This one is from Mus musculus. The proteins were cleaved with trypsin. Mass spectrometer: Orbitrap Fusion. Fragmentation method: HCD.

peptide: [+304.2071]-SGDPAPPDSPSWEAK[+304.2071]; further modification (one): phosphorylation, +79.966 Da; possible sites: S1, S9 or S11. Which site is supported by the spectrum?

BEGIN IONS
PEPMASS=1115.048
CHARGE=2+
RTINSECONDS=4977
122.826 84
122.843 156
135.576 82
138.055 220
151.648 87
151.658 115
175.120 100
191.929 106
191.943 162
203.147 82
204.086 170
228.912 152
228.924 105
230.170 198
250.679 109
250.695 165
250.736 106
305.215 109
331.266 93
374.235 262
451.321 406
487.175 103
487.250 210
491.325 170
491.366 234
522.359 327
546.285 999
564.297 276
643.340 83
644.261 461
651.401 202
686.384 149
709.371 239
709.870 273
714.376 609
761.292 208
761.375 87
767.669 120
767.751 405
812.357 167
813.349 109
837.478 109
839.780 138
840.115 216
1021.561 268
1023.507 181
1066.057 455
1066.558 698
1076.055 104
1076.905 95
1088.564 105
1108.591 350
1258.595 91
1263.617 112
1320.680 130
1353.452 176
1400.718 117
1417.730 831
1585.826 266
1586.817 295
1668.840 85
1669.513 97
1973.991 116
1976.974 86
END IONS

For b3 at 644.261, y7 at 1108.591 and y10 at 1417.730, S1 gives a match and placement on S9 gives none. The ions b3 at 644.261, y7 at 1108.591 and y10 at 1417.730 fit S1 and not S11. Result: site S1, [+304.2071]-S[+79.9663]GDPAPPDSPSWEAK[+304.2071].

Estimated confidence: 99%
Fragment ions: [(305.215, "cleaved tag"), (451.321, "y1"), (522.359, "y2"), (546.285, "b3-H3PO4"), (643.340, "b4-H3PO4"), (644.261, "b3"), (651.401, "y3"), (709.371, "y10++"), (709.870, "y10++ iso1"), (714.376, "b5-H3PO4"), (812.357, "b5"), (837.478, "y4"), (1021.561, "y6"), (1023.507, "b8-H3PO4"), (1066.057, "p-H3PO4++"), (1066.558, "p-H3PO4++ iso1"), (1108.591, "y7"), (1320.680, "y9"), (1400.718, "y10-NH3"), (1417.730, "y10"), (1585.826, "y12"), (1586.817, "y12 iso1")]